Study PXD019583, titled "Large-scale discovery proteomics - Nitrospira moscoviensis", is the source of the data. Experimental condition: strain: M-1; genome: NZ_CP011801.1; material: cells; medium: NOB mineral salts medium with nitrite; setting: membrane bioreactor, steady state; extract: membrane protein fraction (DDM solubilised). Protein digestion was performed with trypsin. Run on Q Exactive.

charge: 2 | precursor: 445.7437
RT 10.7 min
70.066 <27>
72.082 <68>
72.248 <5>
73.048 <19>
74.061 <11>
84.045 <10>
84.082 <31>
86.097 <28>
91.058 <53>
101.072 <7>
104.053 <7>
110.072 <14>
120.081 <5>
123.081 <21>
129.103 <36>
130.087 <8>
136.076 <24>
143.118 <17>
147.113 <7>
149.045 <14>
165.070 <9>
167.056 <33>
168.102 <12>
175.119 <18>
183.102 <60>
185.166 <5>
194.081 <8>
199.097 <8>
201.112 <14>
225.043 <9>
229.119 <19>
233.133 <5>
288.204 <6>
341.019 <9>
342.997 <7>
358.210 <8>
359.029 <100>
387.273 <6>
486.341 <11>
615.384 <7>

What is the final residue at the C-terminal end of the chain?
R, that is, arginine.

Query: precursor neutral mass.
By the relation M = (m/z − 1.00728) × 2, M is 889.473 Da.

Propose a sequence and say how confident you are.
M(+15.99)QEVVLR 99%

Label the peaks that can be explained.
imm. V	72.082
imm. L/I	86.097
y1	175.119
y4	486.341
imm. E-18	84.045
y5	615.384
imm. Q	101.072
imm. M	104.053
y3	387.273
y2	288.204

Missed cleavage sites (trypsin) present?
None.

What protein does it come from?
Uncharacterized protein (NITMOv2_3785, A0A0K2GGW2), residues 61 to 67.